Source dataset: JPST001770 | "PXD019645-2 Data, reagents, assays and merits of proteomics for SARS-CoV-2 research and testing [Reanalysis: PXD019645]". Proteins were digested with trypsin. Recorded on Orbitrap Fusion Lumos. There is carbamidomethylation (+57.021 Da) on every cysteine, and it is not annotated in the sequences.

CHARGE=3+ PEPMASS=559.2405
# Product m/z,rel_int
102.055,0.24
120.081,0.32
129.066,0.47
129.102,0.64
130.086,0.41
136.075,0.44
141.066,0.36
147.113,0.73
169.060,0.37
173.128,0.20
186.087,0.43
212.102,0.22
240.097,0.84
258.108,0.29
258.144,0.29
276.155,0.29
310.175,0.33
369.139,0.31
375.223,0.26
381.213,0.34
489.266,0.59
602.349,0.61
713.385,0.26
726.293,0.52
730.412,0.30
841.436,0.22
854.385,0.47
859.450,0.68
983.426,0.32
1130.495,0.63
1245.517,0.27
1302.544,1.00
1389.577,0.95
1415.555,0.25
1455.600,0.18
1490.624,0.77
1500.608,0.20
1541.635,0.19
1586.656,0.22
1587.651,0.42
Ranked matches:
#1 ANTSGDFEKDDDAYK: confident, 99%
PTMs: none
Elemental formula: C70H102N18O30
Calculated mass: 1674.7009 Da
Mass error: -0.7 ppm
Share of listed intensity explained: 60%
Cleavages seen: 11 of 14
Neutral mass: 1674.700 Da
Peak labels:
102.055,immonium E
120.081,immonium F
129.102,y1-H2O
130.086,y1-NH3
136.075,immonium Y
147.113,y1
169.060,b2-NH3
186.087,b2
258.144,internal EK
310.175,y2
381.213,y3
726.293,y6
854.385,y7
983.426,y8
1130.495,y9
1245.517,y10
1302.544,y11
1389.577,y12
1490.624,y13
1586.656,y14-H2O
1587.651,y14-NH3